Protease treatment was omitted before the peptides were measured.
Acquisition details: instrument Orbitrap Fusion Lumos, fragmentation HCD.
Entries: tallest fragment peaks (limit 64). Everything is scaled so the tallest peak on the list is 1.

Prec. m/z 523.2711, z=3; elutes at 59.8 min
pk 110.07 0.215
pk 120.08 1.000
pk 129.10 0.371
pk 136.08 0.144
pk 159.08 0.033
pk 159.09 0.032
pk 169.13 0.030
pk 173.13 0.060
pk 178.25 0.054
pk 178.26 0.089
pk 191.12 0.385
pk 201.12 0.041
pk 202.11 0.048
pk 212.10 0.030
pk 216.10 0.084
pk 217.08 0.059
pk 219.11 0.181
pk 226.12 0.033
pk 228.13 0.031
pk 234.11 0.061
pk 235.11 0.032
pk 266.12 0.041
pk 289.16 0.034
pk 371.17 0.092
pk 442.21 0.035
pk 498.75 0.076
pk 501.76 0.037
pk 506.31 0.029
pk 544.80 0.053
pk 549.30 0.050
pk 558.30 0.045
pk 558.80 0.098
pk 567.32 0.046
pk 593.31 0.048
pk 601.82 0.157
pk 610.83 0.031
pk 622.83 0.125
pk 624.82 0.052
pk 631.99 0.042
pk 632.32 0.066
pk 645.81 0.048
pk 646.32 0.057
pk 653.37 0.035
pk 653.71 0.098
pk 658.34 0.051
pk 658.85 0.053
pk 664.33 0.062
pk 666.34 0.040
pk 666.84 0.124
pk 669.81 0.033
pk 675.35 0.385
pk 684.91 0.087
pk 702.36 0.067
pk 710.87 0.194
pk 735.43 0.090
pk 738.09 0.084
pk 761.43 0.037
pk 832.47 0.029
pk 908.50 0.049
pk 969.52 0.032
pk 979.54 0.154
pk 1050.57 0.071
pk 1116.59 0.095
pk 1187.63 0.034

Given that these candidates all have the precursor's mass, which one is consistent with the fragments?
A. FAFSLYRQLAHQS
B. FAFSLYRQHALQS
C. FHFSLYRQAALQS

FAFSLYRQLAHQS, option A. Matched fragment ions of the b and y series: 9 for A, 7 for B and 3 for C.

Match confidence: 99%
Fragment matches: 234.11: y2; 371.17: y3; 442.21: y4; 501.76: y8++; 558.30: y9++; 601.82: y10++; 675.35: y11++; 710.87: y12++; 219.11: b2; 216.10: y2-H2O; 217.08: y2-NH3; 549.30: y9-H2O++; 593.31: y10-NH3++; 666.34: y11-H2O++; 666.84: y11-NH3++; 702.36: y12-NH3++; 498.75: b8-NH3++; 658.85: b11-H2O++; 191.12: a2; 173.13: int(SL-CO); 201.12: int(SL); 235.11: int(FS); 266.12: int(HQ); 110.07: Imm-H; 120.08: Imm-F; 136.08: Imm-Y